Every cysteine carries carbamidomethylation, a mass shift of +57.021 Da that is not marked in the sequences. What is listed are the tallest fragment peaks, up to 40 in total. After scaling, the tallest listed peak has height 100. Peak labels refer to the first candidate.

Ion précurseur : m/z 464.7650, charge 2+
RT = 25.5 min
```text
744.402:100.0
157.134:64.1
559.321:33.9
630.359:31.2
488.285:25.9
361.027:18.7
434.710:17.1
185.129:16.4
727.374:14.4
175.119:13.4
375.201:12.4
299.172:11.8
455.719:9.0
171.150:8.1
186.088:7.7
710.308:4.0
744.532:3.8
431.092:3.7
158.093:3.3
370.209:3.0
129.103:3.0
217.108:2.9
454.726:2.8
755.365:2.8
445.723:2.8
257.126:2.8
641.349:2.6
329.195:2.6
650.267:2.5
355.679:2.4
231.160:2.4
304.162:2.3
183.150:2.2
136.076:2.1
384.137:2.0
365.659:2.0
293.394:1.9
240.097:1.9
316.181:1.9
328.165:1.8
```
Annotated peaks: [(744.402, "y7"), (157.134, "a2"), (559.321, "y5"), (630.359, "y6"), (488.285, "y4"), (185.129, "b2"), (727.374, "y7-NH3"), (175.119, "y1"), (375.201, "y3"), (299.172, "b3"), (186.088, "int. NA"), (158.093, "y1-NH3"), (370.209, "b4"), (257.126, "int. NAA"), (304.162, "y2")]
Putative peptide: AINAALAQ[Deamidated]R (99%)
PTMs: deamidation on Q8; Chemical formula: C39H69N13O13; Theoretical neutral mass: 927.5138 Da; Cleavages seen: 7 of 8; Source protein: Transcription initiation factor IIA subunit 2 (GTF2A2, P52657); Position in protein: 43-51; Taxon: Homo sapiens

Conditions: Sample species: Homo sapiens. Protease used: trypsin. Fragmentation type: HCD.